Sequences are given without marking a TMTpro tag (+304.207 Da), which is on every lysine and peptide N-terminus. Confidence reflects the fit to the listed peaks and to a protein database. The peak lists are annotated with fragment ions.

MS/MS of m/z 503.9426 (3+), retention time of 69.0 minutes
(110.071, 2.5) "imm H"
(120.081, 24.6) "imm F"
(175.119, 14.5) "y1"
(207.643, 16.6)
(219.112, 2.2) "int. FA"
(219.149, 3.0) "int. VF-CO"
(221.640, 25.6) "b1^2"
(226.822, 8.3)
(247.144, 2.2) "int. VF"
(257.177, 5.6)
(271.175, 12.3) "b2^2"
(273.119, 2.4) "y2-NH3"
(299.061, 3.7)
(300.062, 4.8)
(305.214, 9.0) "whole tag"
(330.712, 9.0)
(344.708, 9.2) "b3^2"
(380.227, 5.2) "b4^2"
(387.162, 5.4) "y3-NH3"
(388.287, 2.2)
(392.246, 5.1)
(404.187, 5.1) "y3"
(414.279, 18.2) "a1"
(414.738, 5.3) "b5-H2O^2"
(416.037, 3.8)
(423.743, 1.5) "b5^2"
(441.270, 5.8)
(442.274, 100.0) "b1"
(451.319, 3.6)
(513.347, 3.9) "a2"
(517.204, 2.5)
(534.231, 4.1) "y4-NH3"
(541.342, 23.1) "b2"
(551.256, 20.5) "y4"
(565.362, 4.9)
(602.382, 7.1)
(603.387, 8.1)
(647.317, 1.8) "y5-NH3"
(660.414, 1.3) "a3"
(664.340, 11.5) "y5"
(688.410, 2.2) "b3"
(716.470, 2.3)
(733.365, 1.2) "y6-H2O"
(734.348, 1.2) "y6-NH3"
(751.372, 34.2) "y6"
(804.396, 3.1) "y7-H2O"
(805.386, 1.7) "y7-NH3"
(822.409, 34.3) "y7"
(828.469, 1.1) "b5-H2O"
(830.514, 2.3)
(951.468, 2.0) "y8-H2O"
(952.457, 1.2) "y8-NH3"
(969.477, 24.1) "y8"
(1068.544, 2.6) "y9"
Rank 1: HVFASLFNDR
P(correct): 99%
Chemical formula: C63[13C]7H105N17[15N]2O18
Bonds covered: 8 of 9
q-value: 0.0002
Observed mass: 1508.806 Da

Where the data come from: The protease used was trypsin. MS instrument: Orbitrap Fusion Lumos.